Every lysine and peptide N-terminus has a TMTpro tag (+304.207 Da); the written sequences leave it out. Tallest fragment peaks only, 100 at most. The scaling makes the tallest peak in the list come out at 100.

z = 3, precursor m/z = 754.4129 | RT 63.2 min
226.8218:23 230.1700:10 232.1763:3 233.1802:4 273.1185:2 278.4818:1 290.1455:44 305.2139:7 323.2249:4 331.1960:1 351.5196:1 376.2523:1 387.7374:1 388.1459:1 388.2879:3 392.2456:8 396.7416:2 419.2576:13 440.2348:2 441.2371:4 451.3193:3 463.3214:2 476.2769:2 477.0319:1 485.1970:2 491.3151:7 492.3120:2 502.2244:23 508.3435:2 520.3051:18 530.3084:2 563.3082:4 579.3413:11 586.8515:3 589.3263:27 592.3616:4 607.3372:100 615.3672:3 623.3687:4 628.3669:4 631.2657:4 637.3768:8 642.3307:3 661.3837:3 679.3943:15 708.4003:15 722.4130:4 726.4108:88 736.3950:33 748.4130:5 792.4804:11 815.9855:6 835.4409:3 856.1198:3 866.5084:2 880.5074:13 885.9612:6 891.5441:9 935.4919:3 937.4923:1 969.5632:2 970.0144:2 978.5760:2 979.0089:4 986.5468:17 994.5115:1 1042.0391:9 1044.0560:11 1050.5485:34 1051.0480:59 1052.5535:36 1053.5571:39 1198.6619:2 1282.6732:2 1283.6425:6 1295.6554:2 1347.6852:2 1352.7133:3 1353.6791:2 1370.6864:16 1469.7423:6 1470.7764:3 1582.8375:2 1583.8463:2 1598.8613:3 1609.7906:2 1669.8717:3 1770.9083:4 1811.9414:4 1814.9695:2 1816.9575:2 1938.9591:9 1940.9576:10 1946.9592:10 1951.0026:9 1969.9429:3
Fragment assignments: 290.1455: y2+ | 502.2244: y4+ | 631.2657: y5+ | 1283.6425: y8+ | 642.3307: y8++ | 1370.6864: y9+ | 1469.7423: y10+ | 1582.8375: y11+ | 1669.8717: y12+ | 835.4409: y12++ | 1770.9083: y13+ | 885.9612: y13++ | 935.4919: y14++ | 392.2456: b1+ | 491.3151: b2+ | 592.3616: b3+ | 679.3943: b4+ | 792.4804: b5+ | 891.5441: b6+ | 978.5760: b7+ | 1198.6619: b9+ | 815.9855: b10++ | 880.5074: b11++ | 986.5468: b13++ | 1044.0560: b14++ | 273.1185: y2-NH3+ | 388.1459: y3-NH3+ | 485.1970: y4-NH3+ | 661.3837: b4-H2O+ | 463.3214: a2+ | 748.4130: p-H2O+++ | 305.2139: tag ion | 1583.8463: y11+ 13C
Ranking:
1. SVTSLVSGYKEPDDR, very high, 99%
Modified residues: only the fixed ones
Calculated mass: 2260.2196 Da
Mass error: -1.2 ppm
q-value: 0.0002
Protein: Calcineurin-like phosphoesterase domain-containing protein (Bd0054, Q6MRM2)
Organism: Bdellovibrio bacteriovorus

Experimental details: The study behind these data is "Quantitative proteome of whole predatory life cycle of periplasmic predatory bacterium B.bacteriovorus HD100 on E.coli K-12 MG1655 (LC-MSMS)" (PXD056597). Species: Bdellovibrio bacteriovorus HD100. The sample: strain: HD100 and K-12 MG1655; material: cell pellet; genotype: wild type; medium: Ca/HEPES buffer. The enzyme used for digestion was trypsin. The data come from Orbitrap Fusion Lumos.